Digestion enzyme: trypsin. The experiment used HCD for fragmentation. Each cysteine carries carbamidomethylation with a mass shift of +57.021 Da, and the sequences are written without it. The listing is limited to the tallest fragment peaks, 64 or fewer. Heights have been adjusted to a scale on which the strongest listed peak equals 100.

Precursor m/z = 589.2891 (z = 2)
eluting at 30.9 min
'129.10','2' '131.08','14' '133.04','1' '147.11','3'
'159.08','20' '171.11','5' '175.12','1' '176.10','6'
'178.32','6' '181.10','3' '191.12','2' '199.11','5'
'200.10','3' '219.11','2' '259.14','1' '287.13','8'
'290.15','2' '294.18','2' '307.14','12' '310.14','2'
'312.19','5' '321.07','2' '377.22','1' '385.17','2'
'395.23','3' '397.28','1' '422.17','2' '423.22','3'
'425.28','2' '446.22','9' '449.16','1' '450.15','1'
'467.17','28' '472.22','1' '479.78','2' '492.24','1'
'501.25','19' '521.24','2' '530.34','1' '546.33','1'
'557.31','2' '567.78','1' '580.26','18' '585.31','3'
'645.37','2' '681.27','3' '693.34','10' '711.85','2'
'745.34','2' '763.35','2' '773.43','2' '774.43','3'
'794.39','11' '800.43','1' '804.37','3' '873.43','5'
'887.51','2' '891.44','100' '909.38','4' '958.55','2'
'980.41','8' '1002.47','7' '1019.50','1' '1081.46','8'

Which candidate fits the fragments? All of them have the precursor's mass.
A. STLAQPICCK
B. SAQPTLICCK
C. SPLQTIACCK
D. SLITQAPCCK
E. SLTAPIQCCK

Choice B, SAQPTLICCK. For the b and y ions, the match counts are 4 for A, 11 for B, 3 for C, 3 for D and 3 for E.

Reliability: confident
What each peak is:
y1-H2O 129.10
a2 131.08
Imm-C(cam) 133.04
y1 147.11
b2 159.08
internal-PT-CO 171.11
internal-PT-H2O 181.10
internal-PT 199.11
internal-AQ 200.10
a3 259.14
b3 287.13
internal-PTL-H2O 294.18
y2 307.14
internal-PTL 312.19
internal-CC 321.07
internal-PTLI 425.28
y7 2+ 446.22
y3-H2O 449.16
y3-NH3 450.15
y3 467.17
y8-H2O 2+ 501.25
y4 580.26
internal-PTLIC 585.31
y5 693.34
internal-PTLICC 745.34
y6 794.39
y7-H2O 873.43
y7 891.44
y8-NH3 1002.47
y8 1019.50